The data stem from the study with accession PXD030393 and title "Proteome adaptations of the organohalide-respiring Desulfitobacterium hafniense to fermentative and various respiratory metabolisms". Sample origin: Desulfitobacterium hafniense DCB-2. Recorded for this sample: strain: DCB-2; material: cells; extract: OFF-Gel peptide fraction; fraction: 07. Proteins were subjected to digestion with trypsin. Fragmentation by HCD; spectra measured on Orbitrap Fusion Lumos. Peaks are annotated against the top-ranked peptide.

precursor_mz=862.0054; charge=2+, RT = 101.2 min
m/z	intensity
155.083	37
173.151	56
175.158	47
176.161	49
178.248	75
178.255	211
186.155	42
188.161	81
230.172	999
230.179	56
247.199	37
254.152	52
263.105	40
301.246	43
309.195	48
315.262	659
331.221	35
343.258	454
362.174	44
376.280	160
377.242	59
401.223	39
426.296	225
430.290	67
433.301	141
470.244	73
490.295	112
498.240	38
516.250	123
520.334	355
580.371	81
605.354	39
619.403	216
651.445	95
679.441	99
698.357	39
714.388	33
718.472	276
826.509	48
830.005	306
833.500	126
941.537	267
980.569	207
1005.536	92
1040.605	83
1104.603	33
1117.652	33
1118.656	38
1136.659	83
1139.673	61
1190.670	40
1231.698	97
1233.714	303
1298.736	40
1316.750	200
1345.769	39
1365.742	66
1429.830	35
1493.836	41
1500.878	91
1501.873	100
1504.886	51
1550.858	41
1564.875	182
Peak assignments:
y1 +K(tmt)	376.280
y2 +G	433.301
y3 +S	520.334
y4 +V	619.403
y5 +V	718.472
y6 +D	833.500
y7 +F	980.569
y9 +GV	1136.659
y10 +P	1233.714
b1 +(tmt)-I	343.258
b2 +M(ox)	490.295
b7	1005.536
b8 +V	1104.603
y9-H2O	1118.656
y11-CH4SO	1316.750
b2-CH4SO	426.296
b4-CH4SO	580.371
b5-CH4SO	679.441
b6-CH4SO	826.509
b7-CH4SO	941.537
b8-CH4SO	1040.605
b9-CH4SO	1139.673
a1	315.262
parent-CH4SO^2	830.005
int PG	155.083
int PGV	254.152
int FD	263.105
int VFD	362.174
int PGVF	401.223
int PGVFD	516.250
whole tag	230.172
Putative peptide: (tmt)-IM(ox)PGVFDVVSGK(tmt)
P(correct): 0.99
Modifications: a TMT 6/10/11-plex tag on the N-terminus, oxidation on M2 and a TMT 6/10/11-plex tag on K12
Molecular formula: C73[13C]8H133N15[15N]2O21S
Monoisotopic mass: 1721.9792 Da
Intensity explained: 74%
Backbone bonds with an ion: 10 of 11
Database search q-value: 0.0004
Protein: Polysaccharide biosynthesis protein CapD (Dhaf_4505, B8FWK8)
Residues: 230-241
Neutral mass: 1721.996 Da
Residues the ladder does not order: G4-V5